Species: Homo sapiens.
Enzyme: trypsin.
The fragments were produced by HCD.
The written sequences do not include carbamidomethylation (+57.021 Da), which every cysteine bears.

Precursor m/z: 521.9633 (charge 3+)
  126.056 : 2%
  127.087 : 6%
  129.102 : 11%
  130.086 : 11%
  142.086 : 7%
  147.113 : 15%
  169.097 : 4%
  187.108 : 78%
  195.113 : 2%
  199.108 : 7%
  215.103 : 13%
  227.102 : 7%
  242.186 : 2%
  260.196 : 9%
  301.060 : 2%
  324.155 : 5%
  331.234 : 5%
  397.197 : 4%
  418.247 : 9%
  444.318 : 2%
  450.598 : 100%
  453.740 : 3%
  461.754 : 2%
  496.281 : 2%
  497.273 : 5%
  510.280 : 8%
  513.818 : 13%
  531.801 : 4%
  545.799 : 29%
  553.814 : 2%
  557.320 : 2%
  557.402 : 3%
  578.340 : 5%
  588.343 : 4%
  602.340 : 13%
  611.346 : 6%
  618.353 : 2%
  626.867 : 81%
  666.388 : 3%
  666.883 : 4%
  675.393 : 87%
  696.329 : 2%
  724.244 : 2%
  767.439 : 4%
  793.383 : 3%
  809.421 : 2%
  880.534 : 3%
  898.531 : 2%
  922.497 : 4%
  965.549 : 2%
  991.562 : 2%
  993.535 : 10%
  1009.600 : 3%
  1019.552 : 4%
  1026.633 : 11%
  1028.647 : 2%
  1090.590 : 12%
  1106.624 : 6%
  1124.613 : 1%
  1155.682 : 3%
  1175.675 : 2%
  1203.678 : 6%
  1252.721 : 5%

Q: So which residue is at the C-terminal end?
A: K, lysine.

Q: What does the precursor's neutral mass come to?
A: Result 1562.868 Da; calc: (m/z − 1.00728) × 3.

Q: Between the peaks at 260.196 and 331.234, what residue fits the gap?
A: Peak-to-peak difference 71.038; matches alanine (A), residue mass 71.037.

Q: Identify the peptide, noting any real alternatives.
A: DVPPEPTRDILALK (0.99)

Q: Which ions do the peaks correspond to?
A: 147.113 [y1], 260.196 [y2], 331.234 [y3], 444.318 [y4], 557.402 [y5], 1026.633 [y9], 513.818 [y9++], 1155.682 [y10], 578.340 [y10++], 1252.721 [y11], 626.867 [y11++], 418.247 [y11+++], 675.393 [y12++], 450.598 [y12+++], 215.103 [b2], 129.102 [y1-H2O], 130.086 [y1-NH3], 242.186 [y2-H2O], 1009.600 [y9-NH3], 618.353 [y11-NH3++], 666.388 [y12-H2O++], 666.883 [y12-NH3++], 187.108 [a2], 195.113 [int. PP], 199.108 [int. PT], 227.102 [int. PE], 324.155 [int. PPE], 696.329 [int. PEPTRD]